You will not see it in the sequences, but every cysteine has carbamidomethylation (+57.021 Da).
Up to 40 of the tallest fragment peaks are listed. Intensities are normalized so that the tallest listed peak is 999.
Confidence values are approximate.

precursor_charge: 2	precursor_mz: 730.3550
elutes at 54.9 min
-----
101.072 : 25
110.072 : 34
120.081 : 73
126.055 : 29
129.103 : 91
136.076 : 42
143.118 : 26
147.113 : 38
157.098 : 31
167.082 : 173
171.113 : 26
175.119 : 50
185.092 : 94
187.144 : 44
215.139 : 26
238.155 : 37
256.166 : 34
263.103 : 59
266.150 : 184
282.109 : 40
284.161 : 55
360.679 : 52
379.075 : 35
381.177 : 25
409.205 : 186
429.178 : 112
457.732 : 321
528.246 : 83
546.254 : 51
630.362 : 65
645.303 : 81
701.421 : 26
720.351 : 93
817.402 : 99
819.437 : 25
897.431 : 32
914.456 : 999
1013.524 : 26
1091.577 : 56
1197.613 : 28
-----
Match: FDPSVPPPGYMPR, probability 99%
Molecular formula: C68H98N16O18S
Monoisotopic mass: 1458.6966 Da
Mass error: -0.8 ppm
Backbone bonds with an ion: 6 of 12
Precursor neutral mass: 1458.695 Da
Stretches of unproven order: F1-D2, P3-S4, P8-P12
Labelled peaks: 120.08 [imm. F], 136.08 [imm. Y], 157.10 [int PS-28], 167.08 [int PS-18], 175.12 [y1], 185.09 [int PS], 263.10 [b2], 266.15 [int PSV-18], 284.16 [int PSV], 360.68 [y6(2+)], 409.21 [y7(2+)], 429.18 [b4-18], 457.73 [y8(2+)], 528.25 [b5-18], 546.25 [b5], 720.35 [y6], 817.40 [y7], 897.43 [y8-17], 914.46 [y8], 1013.52 [y9], 1197.61 [y11]

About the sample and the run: Source species: Homo sapiens. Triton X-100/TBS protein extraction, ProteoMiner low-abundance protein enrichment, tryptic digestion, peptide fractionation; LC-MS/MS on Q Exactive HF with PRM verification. Conditions of this sample: material: bladder tissue; method: LC-MS/MS, Q Exactive HF. Cleaved with trypsin. Fragmentation technique: HCD.